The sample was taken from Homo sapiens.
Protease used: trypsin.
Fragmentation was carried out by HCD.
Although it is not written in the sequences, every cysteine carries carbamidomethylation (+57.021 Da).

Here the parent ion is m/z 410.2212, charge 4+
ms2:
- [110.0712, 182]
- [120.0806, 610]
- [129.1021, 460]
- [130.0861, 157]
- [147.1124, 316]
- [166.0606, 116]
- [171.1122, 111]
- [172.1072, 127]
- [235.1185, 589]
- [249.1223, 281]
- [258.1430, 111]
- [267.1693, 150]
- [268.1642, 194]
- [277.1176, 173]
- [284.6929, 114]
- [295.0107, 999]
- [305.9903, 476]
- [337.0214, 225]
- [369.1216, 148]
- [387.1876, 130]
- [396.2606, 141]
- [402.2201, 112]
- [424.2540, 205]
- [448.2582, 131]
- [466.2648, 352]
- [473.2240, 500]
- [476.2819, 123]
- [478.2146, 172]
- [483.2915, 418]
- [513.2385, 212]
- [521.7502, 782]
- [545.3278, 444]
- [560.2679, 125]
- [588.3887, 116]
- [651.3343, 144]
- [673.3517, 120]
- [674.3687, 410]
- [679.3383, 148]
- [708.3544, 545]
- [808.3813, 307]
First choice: SKPGLLPHEFQQQ[Deamidated]K [70%] / SKPGLLPHEFQQ[Deamidated]QK [15%] / SKPGLLPHEFQ[Deamidated]QQK [5%]
Too few site-determining ions to place the modification firmly.
Taxon: Homo sapiens
Peak labels, assuming the first: 110.07 imm. H | 120.08 imm. F | 129.10 y1-H2O | 130.09 y1-NH3 | 147.11 y1 | 258.14 y2-H2O | 268.16 int PGL | 387.19 y3-NH3 | 396.26 int KPGL | 466.26 b5-NH3 | 473.22 y7 2+ | 483.29 b5 | 513.24 y8-NH3 2+ | 521.75 y8 2+ | 673.35 b12-NH3 2+ | 679.34 y5 | 808.38 y6